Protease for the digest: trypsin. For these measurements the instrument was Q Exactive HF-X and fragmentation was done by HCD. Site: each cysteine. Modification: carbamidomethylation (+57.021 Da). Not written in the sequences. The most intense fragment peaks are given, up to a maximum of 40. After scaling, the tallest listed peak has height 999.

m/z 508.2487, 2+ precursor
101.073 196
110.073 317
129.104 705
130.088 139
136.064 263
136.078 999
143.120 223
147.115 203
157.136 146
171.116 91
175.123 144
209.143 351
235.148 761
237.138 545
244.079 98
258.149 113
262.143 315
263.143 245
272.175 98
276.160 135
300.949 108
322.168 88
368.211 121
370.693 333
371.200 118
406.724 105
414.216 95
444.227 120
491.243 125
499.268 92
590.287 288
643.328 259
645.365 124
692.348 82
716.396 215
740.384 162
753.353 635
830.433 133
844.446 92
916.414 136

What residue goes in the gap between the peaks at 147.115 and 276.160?
The distance between the peaks is 129.045, which fits the residue mass of glutamate (E), 129.043.

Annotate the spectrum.
129.104 [y1-H2O], 130.088 [y1-NH3], 136.078 [immonium Y], 147.115 [y1], 235.148 [a2], 258.149 [y2-H2O], 263.143 [b2], 276.160 [y2], 590.287 [y6], 753.353 [y7], 916.414 [y8]

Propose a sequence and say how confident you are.
#1 VYYGAADEK 99%